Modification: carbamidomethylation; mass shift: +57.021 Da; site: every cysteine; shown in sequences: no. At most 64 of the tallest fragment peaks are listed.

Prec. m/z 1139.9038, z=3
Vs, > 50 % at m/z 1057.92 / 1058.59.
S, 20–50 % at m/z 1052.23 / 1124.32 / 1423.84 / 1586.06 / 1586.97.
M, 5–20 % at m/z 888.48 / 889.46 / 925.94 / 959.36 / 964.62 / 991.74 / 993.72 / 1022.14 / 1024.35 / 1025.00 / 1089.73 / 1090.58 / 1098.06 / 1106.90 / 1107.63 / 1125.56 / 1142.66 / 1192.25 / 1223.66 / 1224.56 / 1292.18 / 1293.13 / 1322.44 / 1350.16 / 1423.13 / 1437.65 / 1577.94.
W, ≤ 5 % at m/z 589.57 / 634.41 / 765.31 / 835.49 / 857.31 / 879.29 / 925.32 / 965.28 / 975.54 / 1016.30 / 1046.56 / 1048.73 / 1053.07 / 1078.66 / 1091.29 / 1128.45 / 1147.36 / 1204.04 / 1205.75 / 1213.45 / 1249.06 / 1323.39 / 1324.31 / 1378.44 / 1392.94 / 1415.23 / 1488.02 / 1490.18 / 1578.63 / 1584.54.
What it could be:
  FVPTKFDSLVAGLDTNKFDVVMNNMSETAAR	very high
Mods: none
Elemental formula: C150H237N39O48S2
Mass error: +4.4 ppm
Backbone bonds with an ion: 17 of 30
Source protein: Cystine ABC transporter, substrate binding protein (lp_3209, F9UTB5)
Organism: Lactiplantibacillus plantarum
Precursor neutral mass: 3416.690 Da
Residues the ladder does not order: F1-V2, P3-K5, F6-D7, S8-L9, T15-F18, S26-A29, A30-R31
Fragment annotation:
634.41: y(6)
765.31: y(7) +M
993.72: y(9) +NN
1124.32: y(10) +M
1223.66: y(11) +V
1437.65: y(13) +DV
964.62: y(17)++
1022.14: y(18)++ +D
1078.66: y(19)++ +L
1142.66: y(21)++ +AG
1192.25: y(22)++ +V
1292.18: y(24)++ +SL
1423.13: y(26)++ +FD
1057.92: y(29)+++ +PTK
835.49: b(7)
1205.75: b(11)
1048.73: b(19)++
1213.45: b(22)++ +VVM
1392.94: b(25)++ +NNM
1058.59: b(29)+++
975.54: y(9)-H2O
1052.23: y(29)-H2O+++ or b(29)-H2O+++
1224.56: y(11) isotope

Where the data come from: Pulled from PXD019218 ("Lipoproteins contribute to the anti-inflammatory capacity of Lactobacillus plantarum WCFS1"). The sample was taken from Lactiplantibacillus plantarum WCFS1. Experimental condition: strain: WCFS1; material: culture supernatant proteins; medium: chemically defined medium; extract: TCA precipitation, SDS-PAGE gel slices; genotype: lgt deletion mutant; fraction: gel slice 5. Proteins were cut into peptides with trypsin. Fragmentation: CID; instrument: LTQ Orbitrap. Fragment m/z values are accurate only to about 0.5.